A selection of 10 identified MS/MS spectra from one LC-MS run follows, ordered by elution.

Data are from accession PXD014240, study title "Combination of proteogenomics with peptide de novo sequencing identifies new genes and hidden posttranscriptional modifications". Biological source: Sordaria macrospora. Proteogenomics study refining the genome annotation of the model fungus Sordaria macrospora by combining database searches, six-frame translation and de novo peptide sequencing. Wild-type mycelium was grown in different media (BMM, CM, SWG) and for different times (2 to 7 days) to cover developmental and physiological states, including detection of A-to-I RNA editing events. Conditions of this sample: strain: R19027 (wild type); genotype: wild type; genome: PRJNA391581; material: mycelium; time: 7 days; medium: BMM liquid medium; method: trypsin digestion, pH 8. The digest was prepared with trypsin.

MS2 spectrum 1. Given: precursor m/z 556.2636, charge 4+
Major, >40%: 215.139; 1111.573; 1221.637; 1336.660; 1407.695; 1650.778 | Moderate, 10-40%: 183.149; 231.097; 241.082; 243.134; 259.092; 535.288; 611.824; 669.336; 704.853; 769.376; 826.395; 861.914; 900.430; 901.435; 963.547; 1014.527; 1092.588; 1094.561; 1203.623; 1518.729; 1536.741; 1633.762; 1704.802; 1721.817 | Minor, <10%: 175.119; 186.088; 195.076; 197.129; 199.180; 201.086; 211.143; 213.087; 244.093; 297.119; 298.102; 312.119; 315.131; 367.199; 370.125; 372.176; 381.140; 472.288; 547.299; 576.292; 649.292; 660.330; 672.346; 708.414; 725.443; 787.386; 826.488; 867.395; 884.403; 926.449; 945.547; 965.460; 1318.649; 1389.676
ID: LEEEANEADEEHTPRPLSR
Est. probability: 99%
Other candidates: -
Molecular formula: C91H144N28O37
Monoisotopic mass: 2221.0247 Da
Cleavages seen: 14 of 18
Measured neutral mass: 2221.025 Da
Labelled peaks: y1 = 175.119, y4 = 472.288, y6 = 725.443, y7 = 826.488, y8 = 963.547, y9 = 1092.588, y10 = 1221.637, y11 = 1336.660, y12 = 1407.695, y13 = 1536.741, y14 = 1650.778, y15 = 1721.817, b2 = 243.134, b3 = 372.176, y6-NH3 = 708.414, y10-H2O = 1203.623, y11-H2O = 1318.649, y12-H2O = 1389.676, y13-H2O = 1518.729, y14-NH3 = 1633.762, y15-NH3 = 1704.802, a2 = 215.139, internal PL-CO = 183.149, internal AN = 186.088, internal EA = 201.086, internal PL = 211.143, internal EE-CO = 231.097, internal EE-H2O = 241.082, internal NE = 244.093, internal EE = 259.092, internal EAN-H2O = 297.119, internal EAN = 315.131

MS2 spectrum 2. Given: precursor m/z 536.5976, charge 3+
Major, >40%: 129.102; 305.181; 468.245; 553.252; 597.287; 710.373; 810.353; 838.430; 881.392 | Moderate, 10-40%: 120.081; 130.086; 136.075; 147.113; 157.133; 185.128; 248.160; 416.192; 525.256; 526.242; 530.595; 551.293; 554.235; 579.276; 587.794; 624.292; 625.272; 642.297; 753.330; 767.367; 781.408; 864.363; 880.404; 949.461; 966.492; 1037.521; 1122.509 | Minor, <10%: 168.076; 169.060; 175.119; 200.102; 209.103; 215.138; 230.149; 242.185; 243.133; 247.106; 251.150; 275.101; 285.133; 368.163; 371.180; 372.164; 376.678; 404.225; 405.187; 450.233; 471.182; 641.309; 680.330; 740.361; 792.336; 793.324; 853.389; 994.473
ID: QGTFHAQGAIEYGTK
Est. probability: 99%
Other candidates: -
Molecular formula: C71H106N20O23
Monoisotopic mass: 1606.7740 Da
Cleavages seen: 12 of 14
Measured neutral mass: 1606.771 Da
Labelled peaks: y1 = 147.113, y2 = 248.160, y3 = 305.181, y4 = 468.245, y5 = 597.287, y6 = 710.373, y7 = 781.408, y8 = 838.430, y9 = 966.492, y10 = 1037.521, y11(2+) = 587.794, y14(2+) = 740.361, b6 = 642.297, y1-H2O = 129.102, y1-NH3 = 130.086, y2-H2O = 230.149, y4-H2O = 450.233, y5-H2O = 579.276, y9-NH3 = 949.461, b2-H2O = 168.076, b2-NH3 = 169.060, b4-H2O = 416.192, b5-H2O = 553.252, b5-NH3 = 554.235, b6-H2O = 624.292, b6-NH3 = 625.272, b7-NH3 = 753.330, b7-H2O(2+) = 376.678, b8-NH3 = 810.353, b8-H2O(2+) = 405.187, b9-H2O = 880.404, b9-NH3 = 881.392, b10-NH3 = 994.473, prec-H2O(3+) = 530.595, internal AI-CO = 157.133, internal AI = 185.128, internal AQ = 200.102, internal HA = 209.103, internal IE-CO = 215.138, internal IE = 243.133, internal FH = 285.133, Imm-F = 120.081, Imm-Y = 136.075

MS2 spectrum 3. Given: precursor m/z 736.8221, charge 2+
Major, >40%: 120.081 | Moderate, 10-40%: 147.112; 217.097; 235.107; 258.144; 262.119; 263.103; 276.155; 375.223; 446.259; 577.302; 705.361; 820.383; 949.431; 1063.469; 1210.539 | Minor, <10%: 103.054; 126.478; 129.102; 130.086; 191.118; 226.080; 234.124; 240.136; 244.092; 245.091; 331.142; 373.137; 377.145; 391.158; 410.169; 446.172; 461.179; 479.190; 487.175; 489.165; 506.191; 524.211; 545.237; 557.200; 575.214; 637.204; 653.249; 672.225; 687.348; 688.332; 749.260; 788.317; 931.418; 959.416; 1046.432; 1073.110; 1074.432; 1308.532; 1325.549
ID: FDFNEDQMAVEK
Est. probability: 99%
Other candidates: -
Molecular formula: C64H93N15O23S
Monoisotopic mass: 1471.6289 Da
Cleavages seen: 11 of 11
Measured neutral mass: 1471.630 Da
Labelled peaks: y1 = 147.112, y2 = 276.155, y3 = 375.223, y4 = 446.259, y5 = 577.302, y6 = 705.361, y7 = 820.383, y8 = 949.431, y9 = 1063.469, y10 = 1210.539, y11 = 1325.549, b2 = 263.103, b3 = 410.169, b4 = 524.211, b5 = 653.249, y1-H2O = 129.102, y1-NH3 = 130.086, y2-H2O = 258.144, y6-H2O = 687.348, y6-NH3 = 688.332, y8-H2O = 931.418, y9-NH3 = 1046.432, b2-H2O = 245.091, a2 = 235.107, internal NE-H2O = 226.080, internal FN-CO = 234.124, internal NE = 244.092, internal FN = 262.119, internal QMA = 331.142, internal EDQ = 373.137, internal DFN = 377.145, internal FNE = 391.158, internal DQMA = 446.172, internal NEDQ = 487.175, Imm-F = 120.081

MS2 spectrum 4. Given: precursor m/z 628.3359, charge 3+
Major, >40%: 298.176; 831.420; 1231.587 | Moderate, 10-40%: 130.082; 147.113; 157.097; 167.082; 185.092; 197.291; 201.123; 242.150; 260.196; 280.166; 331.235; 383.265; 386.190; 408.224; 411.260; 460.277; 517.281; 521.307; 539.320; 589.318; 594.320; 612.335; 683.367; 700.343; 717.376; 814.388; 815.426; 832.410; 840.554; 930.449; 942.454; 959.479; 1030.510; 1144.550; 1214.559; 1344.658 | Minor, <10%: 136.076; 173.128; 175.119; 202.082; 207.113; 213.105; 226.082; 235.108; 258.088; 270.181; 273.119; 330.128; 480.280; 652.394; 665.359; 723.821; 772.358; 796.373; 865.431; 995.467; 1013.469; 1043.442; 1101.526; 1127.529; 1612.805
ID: AGIPSIISNAQNQEEALK
Est. probability: 99%
Other candidates: -
Molecular formula: C80H135N23O29
Monoisotopic mass: 1881.9796 Da
Cleavages seen: 13 of 17
Measured neutral mass: 1881.986 Da
Labelled peaks: y1 = 147.113, y2 = 260.196, y3 = 331.235, y4 = 460.277, y5 = 589.318, y6 = 717.376, y7 = 831.420, y8 = 959.479, y9 = 1030.510, y10 = 1144.550, y11 = 1231.587, y12 = 1344.658, b3 = 242.150, b6 = 539.320, b7 = 652.394, y6-NH3 = 700.343, y7-NH3 = 814.388, y8-NH3 = 942.454, y10-NH3 = 1127.529, y11-NH3 = 1214.559, b5-H2O = 408.224, b6-H2O = 521.307, internal PS-CO = 157.097, internal PS-H2O = 167.082, internal SI-CO = 173.128, internal PS = 185.092, internal SI = 201.123, internal SN = 202.082, internal SNA = 273.119, internal IPS-H2O = 280.166, internal IPS = 298.176, internal EEA = 330.128, internal IPSI = 411.260, internal PSIISN = 612.335

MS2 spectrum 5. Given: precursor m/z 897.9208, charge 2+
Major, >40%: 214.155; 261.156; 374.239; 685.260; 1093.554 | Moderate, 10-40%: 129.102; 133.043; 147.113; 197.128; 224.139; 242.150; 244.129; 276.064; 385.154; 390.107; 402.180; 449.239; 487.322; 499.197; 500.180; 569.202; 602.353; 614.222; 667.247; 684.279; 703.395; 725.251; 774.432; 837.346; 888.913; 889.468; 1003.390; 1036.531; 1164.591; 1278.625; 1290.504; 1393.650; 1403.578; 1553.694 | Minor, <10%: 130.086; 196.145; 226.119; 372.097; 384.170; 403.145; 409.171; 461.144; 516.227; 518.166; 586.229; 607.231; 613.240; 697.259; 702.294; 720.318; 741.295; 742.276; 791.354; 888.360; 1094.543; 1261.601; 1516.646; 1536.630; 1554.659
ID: QLC(cam)DNAGFDATDILNK
Est. probability: 99%
Other candidates: -
Molecular formula: C75H119N21O28S
Monoisotopic mass: 1793.8254 Da
Cleavages seen: 14 of 15
Measured neutral mass: 1793.827 Da
Labelled peaks: y1 = 147.113, y2 = 261.156, y3 = 374.239, y4 = 487.322, y5 = 602.353, y6 = 703.395, y7 = 774.432, y8 = 889.468, y9 = 1036.531, y10 = 1093.554, y11 = 1164.591, y12 = 1278.625, y13 = 1393.650, y14 = 1553.694, b2 = 242.150, b3 = 402.180, b6 = 702.294, y1-H2O = 129.102, y1-NH3 = 130.086, y2-NH3 = 244.129, y12-NH3 = 1261.601, b2-H2O = 224.139, b3-H2O = 384.170, b3-NH3 = 385.154, b4-H2O = 499.197, b4-NH3 = 500.180, b5-H2O = 613.240, b5-NH3 = 614.222, b6-H2O = 684.279, b6-NH3 = 685.260, b7-H2O = 741.295, b7-NH3 = 742.276, b8-H2O = 888.360, b9-H2O = 1003.390, b12-H2O = 1290.504, b13-H2O = 1403.578, a2 = 214.155, prec-H2O(2+) = 888.913, internal C(cam)D = 276.064, internal C(cam)DN = 390.107, internal DATD = 403.145, internal C(cam)DNA = 461.144, Imm-C(cam) = 133.043

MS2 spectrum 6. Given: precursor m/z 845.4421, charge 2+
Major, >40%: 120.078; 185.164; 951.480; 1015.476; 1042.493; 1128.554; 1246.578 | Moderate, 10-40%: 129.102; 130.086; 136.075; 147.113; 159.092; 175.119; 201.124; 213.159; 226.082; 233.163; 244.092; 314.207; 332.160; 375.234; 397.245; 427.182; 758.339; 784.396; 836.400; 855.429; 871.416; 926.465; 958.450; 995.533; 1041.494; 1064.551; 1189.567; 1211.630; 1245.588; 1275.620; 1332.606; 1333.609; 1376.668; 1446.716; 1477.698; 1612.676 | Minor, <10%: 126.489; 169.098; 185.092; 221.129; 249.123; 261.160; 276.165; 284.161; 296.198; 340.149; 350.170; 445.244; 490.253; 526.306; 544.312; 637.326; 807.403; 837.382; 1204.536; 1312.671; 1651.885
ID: LVTTFIGSLM(ox)ATYEK
Est. probability: 99%
Other candidates: -
Molecular formula: C77H124N16O24S
Monoisotopic mass: 1688.8695 Da
Cleavages seen: 9 of 14
Measured neutral mass: 1688.870 Da
Labelled peaks: y1 = 147.113, y6 = 758.339, y7 = 871.416, y8 = 958.450, y9 = 1015.476, y10 = 1128.554, y11 = 1275.620, y12 = 1376.668, y13 = 1477.698, b2 = 213.159, b3 = 314.207, y1-H2O = 129.102, y1-NH3 = 130.086, y10-CH4SO = 1064.551, y11-CH4SO = 1211.630, y12-CH4SO = 1312.671, b3-H2O = 296.198, b4-H2O = 397.245, b5-H2O = 544.312, a2 = 185.164, internal LM(ox)A = 332.160, internal TTF = 350.170, Imm-F = 120.078, Imm-Y = 136.075
Apparently also in the isolation window: QDLSGFDAAFFDVTR [z=2] - y1 = 175.119, b2 = 244.092, y2 = 276.165, y3 = 375.234, y5 = 637.326, y6 = 784.396, y7 = 855.429, y8 = 926.465, y9 = 1041.494, y11 = 1245.588, y12 = 1332.606

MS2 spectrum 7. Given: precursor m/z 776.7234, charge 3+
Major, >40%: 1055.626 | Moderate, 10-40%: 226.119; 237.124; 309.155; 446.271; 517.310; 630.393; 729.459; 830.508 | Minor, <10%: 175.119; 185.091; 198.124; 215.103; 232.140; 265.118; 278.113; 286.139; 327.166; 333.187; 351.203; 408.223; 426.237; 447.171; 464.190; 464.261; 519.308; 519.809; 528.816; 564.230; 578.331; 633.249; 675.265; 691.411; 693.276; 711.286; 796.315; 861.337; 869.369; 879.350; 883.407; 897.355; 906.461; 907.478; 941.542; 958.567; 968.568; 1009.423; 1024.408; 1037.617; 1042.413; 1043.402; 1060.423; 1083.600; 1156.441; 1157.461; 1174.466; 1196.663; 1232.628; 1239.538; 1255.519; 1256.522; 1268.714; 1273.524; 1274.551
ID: TYTTDEWYNVPQTVLALTGR
Est. probability: 99%
Other candidates: -
Molecular formula: C105H158N26O34
Monoisotopic mass: 2327.1434 Da
Cleavages seen: 15 of 19
Measured neutral mass: 2327.148 Da
Labelled peaks: y1 = 175.119, y2 = 232.140, y3 = 333.187, y4 = 446.271, y5 = 517.310, y6 = 630.393, y7 = 729.459, y8 = 830.508, y9 = 958.567, y10 = 1055.626, b2 = 265.118, b6 = 711.286, b7 = 897.355, b8 = 1060.423, b9 = 1174.466, b10 = 1273.524, y9-NH3 = 941.542, y10-H2O = 1037.617, y10-H2O(2+) = 519.308, b5-H2O = 564.230, b6-H2O = 693.276, b7-H2O = 879.350, b8-H2O = 1042.413, b10-H2O = 1255.519, b10-NH3 = 1256.522, a2 = 237.124, a7 = 869.369, internal PQ-CO = 198.124, internal PQ = 226.119, internal YN = 278.113, internal PQT-H2O = 309.155, internal PQT = 327.166, internal VPQT = 426.237, internal TTDE = 447.171, internal WYN = 464.190
Apparently also in the isolation window: VDAALDYLLVQFGK [z=2] - b2 = 215.103, b3 = 286.139, y3 = 351.203, y5 = 578.331, y6 = 691.411

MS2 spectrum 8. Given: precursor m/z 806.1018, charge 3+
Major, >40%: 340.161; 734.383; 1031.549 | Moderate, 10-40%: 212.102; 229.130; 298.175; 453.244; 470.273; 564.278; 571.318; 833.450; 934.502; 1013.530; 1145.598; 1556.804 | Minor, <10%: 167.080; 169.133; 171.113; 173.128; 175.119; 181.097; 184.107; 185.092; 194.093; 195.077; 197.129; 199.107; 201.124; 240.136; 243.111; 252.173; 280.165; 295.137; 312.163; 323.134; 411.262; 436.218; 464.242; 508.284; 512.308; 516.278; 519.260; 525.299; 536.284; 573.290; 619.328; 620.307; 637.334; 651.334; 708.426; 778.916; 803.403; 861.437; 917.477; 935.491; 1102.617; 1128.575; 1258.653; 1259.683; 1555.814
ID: (pyro)-QLPNQPVTPSLLNPTVYTPPTR
Est. probability: 99%
Other candidates: -
Molecular formula: C110H174N28O33
Monoisotopic mass: 2415.2798 Da
Cleavages seen: 11 of 21
Measured neutral mass: 2415.284 Da
Labelled peaks: y1 = 175.119, y4 = 470.273, y5 = 571.318, y6 = 734.383, y7 = 833.450, y8 = 934.502, y9 = 1031.549, y9(2+) = 516.278, y10 = 1145.598, y10(2+) = 573.290, b4 = 436.218, b5 = 564.278, b8 = 861.437, y4-NH3 = 453.244, y8-NH3 = 917.477, y9-H2O = 1013.530, y10-NH3 = 1128.575, a2 = 197.129, a5 = 536.284, internal PS-H2O = 167.080, internal TP-CO = 171.113, internal VT-CO = 173.128, internal TP-H2O = 181.097, internal PN-CO = 184.107, internal PS = 185.092, internal TP = 199.107, internal VT = 201.124, internal PN = 212.102, internal PVT-H2O = 280.165, internal PVT = 298.175, internal PNQ = 340.161, internal PSLL = 411.262, internal PSLLN = 525.299

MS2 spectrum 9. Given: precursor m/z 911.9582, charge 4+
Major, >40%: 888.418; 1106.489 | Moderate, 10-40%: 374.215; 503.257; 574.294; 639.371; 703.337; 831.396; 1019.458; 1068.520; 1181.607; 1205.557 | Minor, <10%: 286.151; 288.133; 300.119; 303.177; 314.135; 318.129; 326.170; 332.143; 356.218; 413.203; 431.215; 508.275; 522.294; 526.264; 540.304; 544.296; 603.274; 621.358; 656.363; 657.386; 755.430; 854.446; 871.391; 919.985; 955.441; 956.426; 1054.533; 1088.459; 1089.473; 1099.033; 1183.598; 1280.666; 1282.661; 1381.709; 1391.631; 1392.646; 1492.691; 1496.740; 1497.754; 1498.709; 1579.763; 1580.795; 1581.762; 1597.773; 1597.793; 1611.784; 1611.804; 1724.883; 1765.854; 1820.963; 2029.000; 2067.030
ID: LIETTVPEEAVKDADILVTDTWVSMGQEAEAQR
Est. probability: 99%
Other candidates: -
Molecular formula: C157H254N40O57S
Monoisotopic mass: 3643.7927 Da
Cleavages seen: 16 of 32
Measured neutral mass: 3643.804 Da
Labelled peaks: y2 = 303.177, y3 = 374.215, y4 = 503.257, y5 = 574.294, y6 = 703.337, y7 = 831.396, y8 = 888.418, y9 = 1019.458, y10 = 1106.489, y11 = 1205.557, y12 = 1391.631, y13 = 1492.691, b3 = 356.218, b6 = 657.386, b15 = 1611.804, b16 = 1724.883, y2-NH3 = 286.151, y8-NH3 = 871.391, y10-NH3 = 1089.473, b5-H2O = 540.304, b6-H2O = 639.371, b16-NH3(2+) = 854.446, b17-NH3 = 1820.963, internal TW = 288.133, internal TDT-H2O = 300.119, internal ETT-H2O = 314.135, internal TDT = 318.129, internal VPE = 326.170, internal ETT = 332.143, internal ETTV = 431.215

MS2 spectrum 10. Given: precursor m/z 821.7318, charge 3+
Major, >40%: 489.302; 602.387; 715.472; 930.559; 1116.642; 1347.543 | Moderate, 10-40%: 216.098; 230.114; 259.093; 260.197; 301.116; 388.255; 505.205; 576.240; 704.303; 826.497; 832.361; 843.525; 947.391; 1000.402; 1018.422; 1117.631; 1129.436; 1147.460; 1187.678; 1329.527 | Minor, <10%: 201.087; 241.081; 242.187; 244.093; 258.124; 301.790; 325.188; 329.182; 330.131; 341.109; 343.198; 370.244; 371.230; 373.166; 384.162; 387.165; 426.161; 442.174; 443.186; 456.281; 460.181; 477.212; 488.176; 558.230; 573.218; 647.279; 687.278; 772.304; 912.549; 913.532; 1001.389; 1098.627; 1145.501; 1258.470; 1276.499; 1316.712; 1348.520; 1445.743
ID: DGQGFAQQDAEEAWSQILTQLK
Est. probability: 99%
Other candidates: -
Molecular formula: C107H163N29O38
Monoisotopic mass: 2462.1714 Da
Cleavages seen: 17 of 21
Measured neutral mass: 2462.174 Da
Labelled peaks: y2 = 260.197, y3 = 388.255, y4 = 489.302, y5 = 602.387, y6 = 715.472, y7 = 843.525, y8 = 930.559, y9 = 1116.642, y10 = 1187.678, y11 = 1316.712, y12 = 1445.743, b3 = 301.116, b5 = 505.205, b6 = 576.240, b7 = 704.303, b8 = 832.361, b9 = 947.391, b10 = 1018.422, b11 = 1147.460, b12 = 1276.499, b13 = 1347.543, y2-H2O = 242.187, y3-H2O = 370.244, y3-NH3 = 371.230, y7-NH3 = 826.497, y8-H2O = 912.549, y8-NH3 = 913.532, y9-H2O = 1098.627, b4-NH3 = 341.109, b5-NH3 = 488.176, b6-H2O = 558.230, b7-NH3 = 687.278, b10-H2O = 1000.402, b10-NH3 = 1001.389, b13-H2O = 1329.527, a5 = 477.212, internal AE = 201.087, internal SQ = 216.098, internal TQ = 230.114, internal EE-H2O = 241.081, internal QD = 244.093, internal AW = 258.124, internal EE = 259.093, internal LTQ-H2O = 325.188, internal SQI = 329.182, internal AEE = 330.131, internal LTQ = 343.198, internal EAW = 387.165, internal AQQD = 443.186, internal QILT = 456.281